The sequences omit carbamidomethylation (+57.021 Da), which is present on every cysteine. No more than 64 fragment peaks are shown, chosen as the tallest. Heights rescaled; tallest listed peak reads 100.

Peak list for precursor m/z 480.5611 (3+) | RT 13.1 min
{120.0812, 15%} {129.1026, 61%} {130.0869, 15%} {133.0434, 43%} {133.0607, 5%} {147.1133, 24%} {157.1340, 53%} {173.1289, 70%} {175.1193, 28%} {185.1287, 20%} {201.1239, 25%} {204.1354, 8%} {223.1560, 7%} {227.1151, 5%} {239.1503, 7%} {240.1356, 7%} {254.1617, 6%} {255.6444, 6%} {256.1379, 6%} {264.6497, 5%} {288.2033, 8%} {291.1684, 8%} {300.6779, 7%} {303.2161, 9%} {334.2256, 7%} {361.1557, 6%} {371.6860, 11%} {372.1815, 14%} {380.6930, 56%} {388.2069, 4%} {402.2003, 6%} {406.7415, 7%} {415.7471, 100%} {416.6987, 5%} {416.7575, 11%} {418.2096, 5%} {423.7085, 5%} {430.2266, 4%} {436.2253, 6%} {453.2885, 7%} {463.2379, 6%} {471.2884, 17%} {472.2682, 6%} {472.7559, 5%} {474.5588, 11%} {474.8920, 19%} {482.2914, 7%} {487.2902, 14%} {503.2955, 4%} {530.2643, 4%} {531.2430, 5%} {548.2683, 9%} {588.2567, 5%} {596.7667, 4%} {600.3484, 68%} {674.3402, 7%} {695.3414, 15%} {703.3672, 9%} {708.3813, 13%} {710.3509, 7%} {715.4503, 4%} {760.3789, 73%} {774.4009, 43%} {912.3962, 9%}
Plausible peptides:
1. QRKN(deam)GCFEQSGK (prob. 85%)
Modifications: deamidation on N4
Elemental formula: C58H94N20O21S
Theoretical neutral mass: 1438.6623 Da
Explained intensity: 25%
Cleavages seen: 6 of 11
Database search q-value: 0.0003
Protein match: Alpha-2-macroglobulin (LOC127362163, A0A8P4KEH9)
Position in protein: 1088-1099
Stretches of unproven order: Q1-N4, G5-C6, E8-Q9
Fragment matches: 129.1026: y(1)-18 | 133.0434: Imm-C(cam) | 147.1133: y(1) | 474.8920: p-17^3 | 120.0812: Imm-F | 695.3414: y(6) | 130.0869: y(1)-17 | 474.5588: p-18^3 | 912.3962: y(8) | 548.2683: y(5) | 204.1354: y(2) | 291.1684: y(3) | 255.6444: b(4)-18^2 | 402.2003: y(4)-17 | 256.1379: b(4)-17^2 | 531.2430: y(5)-17 | 264.6497: b(4)^2 | 530.2643: y(5)-18

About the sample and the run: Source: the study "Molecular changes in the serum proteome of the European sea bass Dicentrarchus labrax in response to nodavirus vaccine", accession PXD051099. Source organism: Dicentrarchus labrax. Sample conditions: material: blood serum. The peptides come from proteins digested with trypsin. The spectra were recorded on Orbitrap Exploris 480.